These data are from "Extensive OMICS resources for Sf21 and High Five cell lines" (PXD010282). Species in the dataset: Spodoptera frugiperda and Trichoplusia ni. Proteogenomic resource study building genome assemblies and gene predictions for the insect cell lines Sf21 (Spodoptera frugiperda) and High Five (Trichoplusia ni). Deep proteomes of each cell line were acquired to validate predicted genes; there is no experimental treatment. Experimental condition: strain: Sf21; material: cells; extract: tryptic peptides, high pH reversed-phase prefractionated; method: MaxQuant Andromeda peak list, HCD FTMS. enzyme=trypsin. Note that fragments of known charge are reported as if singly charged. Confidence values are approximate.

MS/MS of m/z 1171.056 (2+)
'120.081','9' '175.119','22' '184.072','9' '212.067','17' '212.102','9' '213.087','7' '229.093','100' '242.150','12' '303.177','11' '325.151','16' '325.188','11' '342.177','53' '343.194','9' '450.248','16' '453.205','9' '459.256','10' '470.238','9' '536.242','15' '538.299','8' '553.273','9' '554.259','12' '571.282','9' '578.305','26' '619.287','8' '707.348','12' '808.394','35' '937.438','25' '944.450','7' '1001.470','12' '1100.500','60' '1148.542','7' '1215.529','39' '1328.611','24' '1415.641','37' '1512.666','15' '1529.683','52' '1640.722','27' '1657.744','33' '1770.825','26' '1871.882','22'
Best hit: NNLQTLQNSLDYETEQFQR
Conf.: 99%
Modified residues: none; Calculated monoisotopic mass: 2340.0982 Da; Protein match: SFRICE_014182 (SFRICE_014182, A0A2H1W3H3); Residues: 770-788; Taxon: Spodoptera frugiperda; Neutral mass: 2340.097 Da; Residues the ladder does not order: none
Fragment ions: 175.119 y1, 303.177 y2, 450.248 y3, 578.305 y4, 707.348 y5, 808.394 y6, 937.438 y7, 1100.500 y8, 1215.529 y9, 1328.611 y10, 1415.641 y11, 1529.683 y12, 1657.744 y13, 1770.825 y14, 1871.882 y15, 229.093 b2, 342.177 b3, 470.238 b4, 571.282 b5, 1512.666 y12-NH3, 1640.722 y13-NH3, 212.067 b2-NH3, 325.151 b3-NH3, 453.205 b4-NH3, 553.273 b5-H2O, 554.259 b5-NH3, 242.150 int LQ, 120.081 Imm-F